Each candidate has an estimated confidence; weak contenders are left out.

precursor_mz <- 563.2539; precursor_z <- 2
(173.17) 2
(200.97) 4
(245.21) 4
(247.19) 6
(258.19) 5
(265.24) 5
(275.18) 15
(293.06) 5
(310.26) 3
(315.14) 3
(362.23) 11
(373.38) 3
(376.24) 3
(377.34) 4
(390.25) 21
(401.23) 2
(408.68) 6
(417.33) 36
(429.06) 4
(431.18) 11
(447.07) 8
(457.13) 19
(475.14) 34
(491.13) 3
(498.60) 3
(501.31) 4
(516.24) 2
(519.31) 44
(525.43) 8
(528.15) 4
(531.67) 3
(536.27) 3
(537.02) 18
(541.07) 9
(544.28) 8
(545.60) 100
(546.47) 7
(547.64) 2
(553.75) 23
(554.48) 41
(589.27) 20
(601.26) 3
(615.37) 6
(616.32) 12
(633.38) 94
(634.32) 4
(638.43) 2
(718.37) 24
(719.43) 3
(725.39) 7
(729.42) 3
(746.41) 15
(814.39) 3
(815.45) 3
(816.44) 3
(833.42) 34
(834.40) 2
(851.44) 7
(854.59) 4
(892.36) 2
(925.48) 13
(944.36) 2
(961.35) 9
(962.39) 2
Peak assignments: y3+ = 390.25, y4+ = 519.31, y5+ = 633.38, y6+ = 746.41, y7+ = 833.42, y7++ = 417.33, b2+ = 293.06, b7+ = 851.44, y2-NH3+ = 258.19, y4-H2O+ = 501.31, y5-H2O+ = 615.37, y5-NH3+ = 616.32, y6-NH3+ = 729.42, y7-NH3+ = 816.44, b3-H2O+ = 362.23, b5-H2O+ = 589.27, b6-H2O+ = 718.37, b8-H2O+ = 961.35, a2+ = 265.24, y2+ or b2-H2O+ = 275.18, p-H2O++ = 554.48, y5+ isotope = 634.32
Sequences that fit:
  EYSLNEDQK, 0.99
Modified residues: none
Elemental formula: C47H72N12O20
Share of listed intensity explained: 54%
Bond coverage: 6 of 8
Precursor neutral mass: 1124.493 Da
Order not fixed by the main ion series: E1-Y2, Q8-K9

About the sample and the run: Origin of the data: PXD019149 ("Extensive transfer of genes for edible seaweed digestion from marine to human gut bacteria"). The sample under study is from Bacteroides thetaiotaomicron. Recorded for this sample: strain: 3731. Proteins were proteolysed with trypsin. Peptides were fragmented with CID and the spectra were recorded on LTQ Orbitrap Classic. MS2 resolution: low (0.5 m/z tolerance).